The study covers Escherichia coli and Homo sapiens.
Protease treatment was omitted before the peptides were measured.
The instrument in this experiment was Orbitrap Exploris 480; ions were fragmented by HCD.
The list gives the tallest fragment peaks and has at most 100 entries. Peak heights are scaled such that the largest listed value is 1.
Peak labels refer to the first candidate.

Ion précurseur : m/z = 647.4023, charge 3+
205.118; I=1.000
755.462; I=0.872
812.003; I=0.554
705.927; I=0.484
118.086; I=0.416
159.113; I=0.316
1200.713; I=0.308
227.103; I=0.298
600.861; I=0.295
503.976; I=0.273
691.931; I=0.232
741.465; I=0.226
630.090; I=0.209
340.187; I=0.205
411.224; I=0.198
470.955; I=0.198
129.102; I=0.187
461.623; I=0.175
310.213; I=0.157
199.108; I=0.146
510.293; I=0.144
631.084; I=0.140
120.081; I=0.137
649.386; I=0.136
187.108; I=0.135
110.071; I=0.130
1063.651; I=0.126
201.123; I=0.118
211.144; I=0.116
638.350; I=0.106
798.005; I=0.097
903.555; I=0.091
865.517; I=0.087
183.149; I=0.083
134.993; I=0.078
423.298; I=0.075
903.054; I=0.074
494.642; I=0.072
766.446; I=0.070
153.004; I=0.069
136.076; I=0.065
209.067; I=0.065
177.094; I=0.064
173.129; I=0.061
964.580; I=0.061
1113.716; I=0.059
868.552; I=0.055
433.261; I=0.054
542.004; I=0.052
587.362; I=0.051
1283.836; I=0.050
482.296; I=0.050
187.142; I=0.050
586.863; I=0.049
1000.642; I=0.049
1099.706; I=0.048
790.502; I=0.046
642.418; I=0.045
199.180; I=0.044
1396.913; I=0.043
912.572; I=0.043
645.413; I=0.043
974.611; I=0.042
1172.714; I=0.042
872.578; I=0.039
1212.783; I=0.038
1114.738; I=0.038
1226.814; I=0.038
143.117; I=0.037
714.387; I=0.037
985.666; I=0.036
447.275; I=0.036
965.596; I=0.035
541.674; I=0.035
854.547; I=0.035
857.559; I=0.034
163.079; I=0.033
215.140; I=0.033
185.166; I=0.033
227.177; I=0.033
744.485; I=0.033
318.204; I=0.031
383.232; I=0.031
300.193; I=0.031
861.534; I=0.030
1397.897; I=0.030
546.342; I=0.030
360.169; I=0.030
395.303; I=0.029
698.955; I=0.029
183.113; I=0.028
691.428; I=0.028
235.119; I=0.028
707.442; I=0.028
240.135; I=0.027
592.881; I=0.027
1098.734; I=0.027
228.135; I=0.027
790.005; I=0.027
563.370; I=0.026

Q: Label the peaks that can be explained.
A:
mz,ion
118.086,y1+ +V
205.118,y2+ +S
318.204,y3+ +L
857.559,y16++
227.103,b2+ +PE
340.187,b3+ +L
411.224,b4+ +A
510.293,b5+ +V
638.350,b6+ +Q
766.446,b7+ +K
865.517,b8+ +V
433.261,b8++
964.580,b9+ +V
1063.651,b10+ +V
1200.713,b11+ +H
600.861,b11++
649.386,b12++ +P
705.927,b13++ +L
755.462,b14++ +V
812.003,b15++ +L
868.552,b16++ +L
187.108,y2-H2O+
300.193,y3-H2O+
707.442,y13-NH3++
903.054,b17-H2O++
903.555,b17-NH3++
199.108,a2+
383.232,a4+
482.296,a5+
1172.714,a11+
173.129,int. LS-CO
183.113,int. LS-H2O
183.149,int. PL-CO
199.180,int. LL-CO
201.123,int. LS
211.144,int. PL
227.177,int. LL
228.135,int. VQ
235.119,int. HP
310.213,int. PLV
423.298,int. PLVL
447.275,int. VHPL
110.071,immonium H

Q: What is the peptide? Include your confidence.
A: PELAVQKVVVHPLVLLSV, near certain

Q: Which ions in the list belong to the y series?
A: y1, y2, y3 and y16.

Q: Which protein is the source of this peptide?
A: 26S proteasome non-ATPase regulatory subunit 7 (PSMD7, P51665, Homo sapiens), residues 2 to 19.